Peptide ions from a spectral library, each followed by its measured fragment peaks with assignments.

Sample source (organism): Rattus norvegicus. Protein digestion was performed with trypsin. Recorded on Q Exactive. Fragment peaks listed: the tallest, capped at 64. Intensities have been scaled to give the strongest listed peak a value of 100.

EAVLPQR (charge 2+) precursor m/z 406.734
684.428, 3
659.368, 9
613.379, 6
612.386, 20 y5
560.296, 16
513.310, 32 y4
496.291, 2 y4-NH3
400.231, 100 y3
383.201, 12 y3-NH3
382.215, 3
307.145, 3
303.175, 6 y2
300.154, 4 b3
286.149, 4 y2-NH3
282.145, 5 b3-H2O
254.149, 8
226.154, 6
226.119, 7 int. PQ
201.087, 17 b2
200.620, 5
185.164, 5
183.077, 8 b2-H2O
175.118, 29 y1
173.091, 17 a2
171.112, 3 int. AV
155.081, 10
147.113, 4
143.118, 7 int. AV-CO
136.075, 6
130.086, 4
129.102, 7
127.086, 22
120.080, 3
Chance of being right: 0.99

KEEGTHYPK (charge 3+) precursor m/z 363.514
702.361, 11 y6
699.276, 10
682.313, 16 b6
665.289, 15 b6-NH3
637.297, 7
598.359, 15
570.231, 8
536.205, 18
528.235, 7 b5-NH3
527.250, 7 b5-H2O
518.200, 7
513.257, 20
510.216, 13
508.218, 12
471.724, 11 b8++
459.196, 13 int. GTHY
407.228, 31 y3
407.166, 7
333.150, 11 b6-NH3++
319.149, 15
301.128, 24 int. HY
296.135, 17 int. GTH
288.204, 15
273.132, 16 b5++
272.646, 8 y4++
251.046, 96
244.165, 75 y2
241.117, 12 b2-NH3
241.081, 13
240.136, 10 b2-H2O
233.130, 7
231.097, 19
226.155, 18 y2-H2O
213.124, 10
213.086, 7
195.087, 8
175.119, 17
147.113, 50 y1
136.075, 100 immonium Y
130.087, 40 y1-NH3
129.103, 92 y1-H2O
Chance of being right: 0.90